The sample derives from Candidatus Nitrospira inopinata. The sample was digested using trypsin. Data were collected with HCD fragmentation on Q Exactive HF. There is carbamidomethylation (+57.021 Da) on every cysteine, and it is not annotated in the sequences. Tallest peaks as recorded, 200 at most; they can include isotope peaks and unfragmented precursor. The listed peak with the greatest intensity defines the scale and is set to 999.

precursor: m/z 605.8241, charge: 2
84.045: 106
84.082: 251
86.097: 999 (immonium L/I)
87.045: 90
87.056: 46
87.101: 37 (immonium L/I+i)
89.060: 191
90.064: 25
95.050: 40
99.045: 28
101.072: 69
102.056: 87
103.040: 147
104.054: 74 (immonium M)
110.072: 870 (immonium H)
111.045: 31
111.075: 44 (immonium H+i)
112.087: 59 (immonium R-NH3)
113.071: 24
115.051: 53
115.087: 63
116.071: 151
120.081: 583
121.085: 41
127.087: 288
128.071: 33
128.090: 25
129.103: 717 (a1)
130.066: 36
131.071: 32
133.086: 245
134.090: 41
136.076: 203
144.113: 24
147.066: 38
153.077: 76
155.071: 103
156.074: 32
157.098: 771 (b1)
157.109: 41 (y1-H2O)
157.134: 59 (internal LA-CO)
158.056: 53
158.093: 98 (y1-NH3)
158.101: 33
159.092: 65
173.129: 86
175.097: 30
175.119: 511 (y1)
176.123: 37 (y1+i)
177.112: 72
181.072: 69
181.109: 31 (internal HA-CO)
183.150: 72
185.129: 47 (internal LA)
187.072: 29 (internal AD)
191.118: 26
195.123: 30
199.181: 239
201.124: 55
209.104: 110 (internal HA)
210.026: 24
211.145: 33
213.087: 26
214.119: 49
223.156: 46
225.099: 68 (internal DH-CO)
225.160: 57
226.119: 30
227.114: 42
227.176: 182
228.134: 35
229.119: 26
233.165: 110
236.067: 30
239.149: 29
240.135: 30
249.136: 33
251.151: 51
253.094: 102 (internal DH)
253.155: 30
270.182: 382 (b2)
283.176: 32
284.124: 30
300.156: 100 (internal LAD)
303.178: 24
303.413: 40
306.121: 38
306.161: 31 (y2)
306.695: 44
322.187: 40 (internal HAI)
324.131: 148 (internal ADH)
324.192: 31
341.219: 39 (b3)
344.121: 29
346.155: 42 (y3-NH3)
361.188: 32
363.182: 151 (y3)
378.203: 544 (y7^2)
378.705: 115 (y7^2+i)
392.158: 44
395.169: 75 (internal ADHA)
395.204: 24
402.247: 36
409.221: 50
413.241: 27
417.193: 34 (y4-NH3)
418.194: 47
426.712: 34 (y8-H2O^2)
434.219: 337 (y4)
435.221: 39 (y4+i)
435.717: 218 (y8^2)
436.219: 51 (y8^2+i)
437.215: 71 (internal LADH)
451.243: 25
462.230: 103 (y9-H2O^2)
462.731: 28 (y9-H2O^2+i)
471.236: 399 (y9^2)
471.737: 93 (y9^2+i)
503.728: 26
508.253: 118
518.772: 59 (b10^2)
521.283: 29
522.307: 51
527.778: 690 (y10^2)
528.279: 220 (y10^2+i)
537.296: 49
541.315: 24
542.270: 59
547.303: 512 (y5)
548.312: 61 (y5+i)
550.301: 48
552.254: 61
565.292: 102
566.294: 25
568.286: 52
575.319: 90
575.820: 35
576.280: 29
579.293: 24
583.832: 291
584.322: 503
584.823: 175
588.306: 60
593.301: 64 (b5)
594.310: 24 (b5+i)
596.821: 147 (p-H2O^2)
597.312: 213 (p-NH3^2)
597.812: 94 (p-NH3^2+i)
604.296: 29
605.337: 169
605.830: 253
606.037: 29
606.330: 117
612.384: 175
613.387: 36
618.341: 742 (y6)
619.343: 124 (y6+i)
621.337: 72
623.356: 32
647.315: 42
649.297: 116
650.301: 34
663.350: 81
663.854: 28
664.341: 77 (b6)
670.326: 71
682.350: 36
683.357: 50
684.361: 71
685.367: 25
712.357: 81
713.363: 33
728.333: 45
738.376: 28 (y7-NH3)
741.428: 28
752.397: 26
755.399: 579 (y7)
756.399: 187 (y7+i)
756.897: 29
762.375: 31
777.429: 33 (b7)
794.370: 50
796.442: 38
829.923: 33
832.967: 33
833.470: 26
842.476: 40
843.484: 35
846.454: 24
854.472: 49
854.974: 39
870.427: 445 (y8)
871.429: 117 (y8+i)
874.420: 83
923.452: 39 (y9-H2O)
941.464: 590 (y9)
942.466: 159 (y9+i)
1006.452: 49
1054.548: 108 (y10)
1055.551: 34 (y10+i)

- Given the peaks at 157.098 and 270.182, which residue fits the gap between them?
  The gap equals 113.084 and corresponds to leucine or isoleucine (L/I), which has a residue mass of 113.084.

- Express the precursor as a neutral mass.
  It comes to 1209.634 Da, via (m/z − 1.00728) × 2.

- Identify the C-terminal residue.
  Arginine (R)

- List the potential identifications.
  1. (+43.01)-ILADHAIAGMR, strong, 90%

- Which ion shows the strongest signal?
  mz=86.097; ion=immonium L/I; description=the immonium ion of leucine or isoleucine